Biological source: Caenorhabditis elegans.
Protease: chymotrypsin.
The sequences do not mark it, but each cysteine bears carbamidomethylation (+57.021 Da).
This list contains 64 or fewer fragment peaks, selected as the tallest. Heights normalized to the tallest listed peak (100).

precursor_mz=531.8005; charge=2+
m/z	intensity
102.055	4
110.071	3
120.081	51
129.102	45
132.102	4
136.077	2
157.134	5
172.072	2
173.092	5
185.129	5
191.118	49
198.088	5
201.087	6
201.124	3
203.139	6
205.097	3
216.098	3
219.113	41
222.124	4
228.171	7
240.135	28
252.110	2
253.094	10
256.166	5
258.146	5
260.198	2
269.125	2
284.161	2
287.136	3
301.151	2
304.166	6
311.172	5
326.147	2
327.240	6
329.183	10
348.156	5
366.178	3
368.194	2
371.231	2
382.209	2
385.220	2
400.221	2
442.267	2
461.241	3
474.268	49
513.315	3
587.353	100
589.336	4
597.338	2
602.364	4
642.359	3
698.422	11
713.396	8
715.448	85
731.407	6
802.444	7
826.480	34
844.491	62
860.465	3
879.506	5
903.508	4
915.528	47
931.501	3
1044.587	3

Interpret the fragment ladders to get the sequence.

Precursor (2+) at m/z 531.8005: neutral mass 1061.586 Da.

y-ion series, C-terminus onward, starting at 19.018 (water plus a proton):
y1 132.102: +113.084 = L/I
y2 203.139: +71.037 = A
y4 474.268: +271.129 = a gap, perhaps D + R
y5 587.353: +113.085 = L/I
y6 715.448: +128.095 = K
y7 844.491: +129.043 = E
y8 915.528: +71.037 = A
Subtracting the last y ion from MH+: 147.07 = F

b series read N-terminus first; origin at a proton (1.007):
b2 219.113: +218.106 = a gap, perhaps A + F
b3 348.156: +129.043 = E
b5 589.336: +241.180 = a gap, perhaps K + L/I
b7 860.465: +271.129 = a gap, perhaps D + R
b8 931.501: +71.036 = A
MH+ less water exceeds the last b ion by 113.08, corresponding to L/I

From these steps alone: FAEKL[271.129]AL. Each L may be isoleucine.

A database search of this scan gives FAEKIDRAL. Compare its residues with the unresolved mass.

271.129 Da is DR, whose residues add up to 271.128.
Its calculated mass is 1061.587 Da, and the precursor gives 1061.586.

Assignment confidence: 0.99
What each peak is: 132.10 [y(1)+], 203.14 [y(2)+], 474.27 [y(4)+], 587.35 [y(5)+], 715.45 [y(6)+], 844.49 [y(7)+], 915.53 [y(8)+], 219.11 [b(2)+], 348.16 [b(3)+], 589.34 [b(5)+], 860.47 [b(7)+], 931.50 [b(8)+], 185.13 [y(2)-H2O+], 698.42 [y(6)-NH3+], 826.48 [y(7)-H2O+], 191.12 [a(2)+], 903.51 [a(8)+], 173.09 [internal AE-CO], 201.09 [internal AE], 240.14 [internal EK-H2O], 258.15 [internal EK], 311.17 [internal AEK-H2O], 329.18 [internal AEK], 371.23 [internal EKI], 385.22 [internal IDR], 442.27 [internal AEKI], 513.32 [internal KIDR], 102.06 [immonium E], 120.08 [immonium F]